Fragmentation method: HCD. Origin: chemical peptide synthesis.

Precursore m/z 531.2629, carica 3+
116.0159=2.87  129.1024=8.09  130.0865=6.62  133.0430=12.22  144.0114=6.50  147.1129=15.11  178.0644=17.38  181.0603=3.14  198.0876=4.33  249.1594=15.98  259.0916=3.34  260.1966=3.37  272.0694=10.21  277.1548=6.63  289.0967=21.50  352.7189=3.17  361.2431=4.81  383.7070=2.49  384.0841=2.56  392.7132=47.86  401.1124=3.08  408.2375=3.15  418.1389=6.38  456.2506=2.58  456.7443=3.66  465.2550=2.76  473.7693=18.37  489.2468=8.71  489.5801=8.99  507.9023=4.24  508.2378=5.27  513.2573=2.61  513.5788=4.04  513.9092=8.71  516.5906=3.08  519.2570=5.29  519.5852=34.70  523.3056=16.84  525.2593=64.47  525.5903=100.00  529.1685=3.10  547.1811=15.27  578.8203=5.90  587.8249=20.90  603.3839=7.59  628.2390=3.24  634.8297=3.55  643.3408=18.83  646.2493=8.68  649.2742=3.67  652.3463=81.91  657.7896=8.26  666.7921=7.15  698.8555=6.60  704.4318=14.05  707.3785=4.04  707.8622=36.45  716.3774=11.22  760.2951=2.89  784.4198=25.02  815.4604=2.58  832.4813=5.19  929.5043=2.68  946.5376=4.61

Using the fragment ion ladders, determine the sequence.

Precursor m/z 531.2629 at 3+ works out to 1590.767 Da neutral mass.

In the y series, reading runs from the C-terminus and begins at water plus a proton (19.018):
y1 147.1129: +128.0951 = K
y2 260.1966: +113.0837 = L/I
y3 361.2431: +101.0465 = T
y5 603.3839: +242.1408 = a mass that would fit E + L/I, or K + N
y6 704.4318: +101.0479 = T
y7 832.4813: +128.0495 = Q
y8 946.5376: +114.0563 = N
Remaining mass between the last y ion and MH+: 645.24 = residues left unassigned

b series from the N-terminal end, starting value H+ (1.007):
b2 289.0967: +288.0894 = a mass that would fit C(+57.02) + Q
b3 418.1389: +129.0422 = E
b4 547.1811: +129.0422 = E
b5 646.2493: +99.0682 = V
b6 760.2951: +114.0458 = N

The steps fix [288.0894 Da]EEVNQT[242.1408 Da]TLK, where a mass stands for residues that they leave open. Each L may be isoleucine.

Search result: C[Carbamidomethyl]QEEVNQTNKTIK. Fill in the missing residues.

- C[Carbamidomethyl]Q: calculated 288.089, observed 288.0894
- NK: calculated 242.138, observed 242.1408
Calculated mass 1590.767 Da; observed 1590.767 Da.

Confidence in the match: high
Peaks accounted for: y1 (147.1129), y2 (260.1966), y3 (361.2431), y5 (603.3839), y6 (704.4318), y6(2+) (352.7189), y7 (832.4813), y8 (946.5376), y8(2+) (473.7693), y9(2+) (523.3056), y10(2+) (587.8249), y11(2+) (652.3463), y12(2+) (716.3774), b2 (289.0967), b3 (418.1389), b4 (547.1811), b5 (646.2493), b6 (760.2951), b11(2+) (666.7921), y1-18 (129.1024), y1-17 (130.0865), y7-17 (815.4604), y7-17(2+) (408.2375), y8-17 (929.5043), y8-17(2+) (465.2550), y10-18(2+) (578.8203), y11-18(2+) (643.3408), y12-17(2+) (707.8622), b2-17 (272.0694), b3-17 (401.1124), b4-18 (529.1685), b5-18 (628.2390), b11-18(2+) (657.7896), a1 (133.0430), p-18(3+) (525.2593), p-17(3+) (525.5903), EE internal (259.0916)